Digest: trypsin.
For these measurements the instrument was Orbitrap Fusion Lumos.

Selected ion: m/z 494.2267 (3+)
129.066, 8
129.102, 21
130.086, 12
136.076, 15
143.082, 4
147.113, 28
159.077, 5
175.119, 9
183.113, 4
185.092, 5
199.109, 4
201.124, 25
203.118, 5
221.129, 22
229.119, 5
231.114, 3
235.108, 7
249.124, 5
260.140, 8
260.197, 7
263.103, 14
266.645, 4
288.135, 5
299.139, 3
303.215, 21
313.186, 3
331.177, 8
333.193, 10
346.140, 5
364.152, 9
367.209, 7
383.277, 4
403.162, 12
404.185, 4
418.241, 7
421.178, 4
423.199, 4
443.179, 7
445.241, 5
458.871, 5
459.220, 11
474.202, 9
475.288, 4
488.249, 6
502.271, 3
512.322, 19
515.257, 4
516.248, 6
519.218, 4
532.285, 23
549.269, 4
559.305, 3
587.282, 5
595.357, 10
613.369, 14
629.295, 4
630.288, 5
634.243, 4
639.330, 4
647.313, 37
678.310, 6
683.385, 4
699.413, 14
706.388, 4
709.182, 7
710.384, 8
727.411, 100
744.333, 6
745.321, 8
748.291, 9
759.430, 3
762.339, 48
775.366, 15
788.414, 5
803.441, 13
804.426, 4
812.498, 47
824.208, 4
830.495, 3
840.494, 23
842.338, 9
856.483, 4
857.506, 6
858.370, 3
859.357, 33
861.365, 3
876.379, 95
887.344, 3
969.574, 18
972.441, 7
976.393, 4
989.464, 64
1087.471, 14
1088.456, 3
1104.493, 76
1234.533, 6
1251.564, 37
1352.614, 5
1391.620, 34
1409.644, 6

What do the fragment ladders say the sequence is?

Given a precursor m/z of 494.2267 and a charge of 3+, the neutral mass equals 1479.658 Da.

Start at 19.018 (water plus a proton) and follow the y series from the C-terminus:
y1 147.113: +128.095 = K
y2 303.215: +156.102 = R
y3 418.241: +115.026 = D
y4 532.285: +114.044 = N
y5 647.313: +115.028 = D
y6 762.339: +115.026 = D
y7 876.379: +114.040 = N
y8 989.464: +113.085 = L/I
y9 1104.493: +115.029 = D
y10 1251.564: +147.071 = F
y11 1352.614: +101.050 = T
y12 1409.644: +57.030 = G
Step from the last y ion to MH+: 71.02 = A

The peptide AGTFDLNDDNDRK is the match, with a theoretical mass of 1479.659 Da. Telling L from I takes more than these masses.

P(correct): 0.99
Assigned peaks: y1 = 147.113; y2 = 303.215; y3 = 418.241; y4 = 532.285; y4++ = 266.645; y5 = 647.313; y6 = 762.339; y7 = 876.379; y8 = 989.464; y9 = 1104.493; y10 = 1251.564; y11 = 1352.614; y12 = 1409.644; b2 = 129.066; y1-H2O = 129.102; y1-NH3 = 130.086; y4-NH3 = 515.257; y5-H2O = 629.295; y5-NH3 = 630.288; y6-H2O = 744.333; y7-H2O = 858.370; y7-NH3 = 859.357; y8-NH3 = 972.441; y9-NH3 = 1087.471; y10-NH3 = 1234.533; y12-H2O = 1391.620; b5-H2O = 474.202; b6-H2O = 587.282; GT internal = 159.077; DL-CO internal = 201.124; TF-CO internal = 221.129; DL internal = 229.119; TF-H2O internal = 231.114; FD-CO internal = 235.108; TF internal = 249.124; FD internal = 263.103; TFD-H2O internal = 346.140; TFD internal = 364.152